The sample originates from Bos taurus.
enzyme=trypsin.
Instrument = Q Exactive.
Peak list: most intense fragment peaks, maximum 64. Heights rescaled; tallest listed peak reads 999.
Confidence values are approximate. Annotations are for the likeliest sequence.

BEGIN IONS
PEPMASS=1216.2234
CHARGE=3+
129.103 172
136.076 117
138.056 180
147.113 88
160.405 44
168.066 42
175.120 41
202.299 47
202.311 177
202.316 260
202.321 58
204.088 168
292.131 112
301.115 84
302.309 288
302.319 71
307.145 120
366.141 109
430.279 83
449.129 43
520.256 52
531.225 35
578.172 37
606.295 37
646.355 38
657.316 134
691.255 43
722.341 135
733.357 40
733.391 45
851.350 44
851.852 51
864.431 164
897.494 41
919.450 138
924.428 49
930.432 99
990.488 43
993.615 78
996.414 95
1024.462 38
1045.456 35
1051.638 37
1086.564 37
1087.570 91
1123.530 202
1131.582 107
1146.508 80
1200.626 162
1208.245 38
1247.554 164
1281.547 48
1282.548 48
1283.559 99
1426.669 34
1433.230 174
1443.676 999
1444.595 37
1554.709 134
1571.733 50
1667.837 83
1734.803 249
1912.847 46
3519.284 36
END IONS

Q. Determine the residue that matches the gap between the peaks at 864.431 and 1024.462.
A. For a gap of 160.031, the match is cysteine (C) with carbamidomethylation, with residue mass 160.031.

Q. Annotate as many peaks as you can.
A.
129.103,y1-H2O
136.076,Imm-Y
147.113,y1
292.131,internal YQ
307.145,y2
449.129,internal C[Carbamidomethyl]C[Carbamidomethyl]Q
520.256,y4
531.225,internal C[Carbamidomethyl]QEL
578.172,internal C[Carbamidomethyl]C[Carbamidomethyl]QE
657.316,y5
722.341,y12++
733.391,b6
864.431,b7
930.432,y7
1024.462,b8
1045.456,y8
1123.530,b9
1146.508,y9
1247.554,y10
1283.559,b10
1443.676,y12
1554.709,y13-NH3
1571.733,y13
1734.803,y14
1912.847,b15

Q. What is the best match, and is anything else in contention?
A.
1. KLEQSFMC[Carbamidomethyl]VC[Carbamidomethyl]C[Carbamidomethyl]QELVYQPVTTDC[Carbamidomethyl]LHNVC[Carbamidomethyl]K (confidence 0.99)